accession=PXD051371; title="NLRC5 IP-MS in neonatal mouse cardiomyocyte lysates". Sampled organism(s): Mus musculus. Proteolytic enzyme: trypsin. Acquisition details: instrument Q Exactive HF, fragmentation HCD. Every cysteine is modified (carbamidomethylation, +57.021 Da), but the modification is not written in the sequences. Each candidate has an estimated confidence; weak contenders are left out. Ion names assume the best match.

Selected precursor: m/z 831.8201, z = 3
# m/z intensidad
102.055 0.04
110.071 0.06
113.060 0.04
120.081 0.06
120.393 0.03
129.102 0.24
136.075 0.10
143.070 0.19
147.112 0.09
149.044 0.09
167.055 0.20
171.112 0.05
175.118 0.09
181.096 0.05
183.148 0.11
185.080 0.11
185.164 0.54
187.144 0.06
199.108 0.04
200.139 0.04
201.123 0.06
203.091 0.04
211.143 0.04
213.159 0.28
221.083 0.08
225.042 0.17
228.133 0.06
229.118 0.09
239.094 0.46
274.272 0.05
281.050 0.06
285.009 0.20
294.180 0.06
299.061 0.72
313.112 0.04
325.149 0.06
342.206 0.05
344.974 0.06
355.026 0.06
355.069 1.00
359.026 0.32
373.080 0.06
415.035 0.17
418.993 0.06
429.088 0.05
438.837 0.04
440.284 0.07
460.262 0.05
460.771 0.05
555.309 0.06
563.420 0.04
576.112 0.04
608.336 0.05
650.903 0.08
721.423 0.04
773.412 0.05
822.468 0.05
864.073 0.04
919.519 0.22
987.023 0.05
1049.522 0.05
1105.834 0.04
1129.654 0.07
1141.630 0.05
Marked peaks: imm. E 102.055, imm. F 120.081, y1-H2O 129.102, y1 147.112, a2 185.164, y2-H2O 200.139, y2-NH3 201.123, b2 213.159, b3 342.206, internal-PTLK 440.284, y8^2 460.262, b5 555.309, y5 608.336, y6 721.423, y7 822.468, y8 919.519, y10 1129.654
Best candidate: LVEVNLNNIKNIPIPTLKDFAK 0.90
Mods: none
Calculated monoisotopic mass: 2492.4366 Da
Precursor error: +0.7 ppm
Share of listed intensity explained: 26%
Backbone bonds with an ion: 9 of 21
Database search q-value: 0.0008
Source protein: Tropomodulin-3 (Tmod3, Q9JHJ0)
Protein positions: 200-221
Taxon: Mus musculus
Observed mass: 2492.438 Da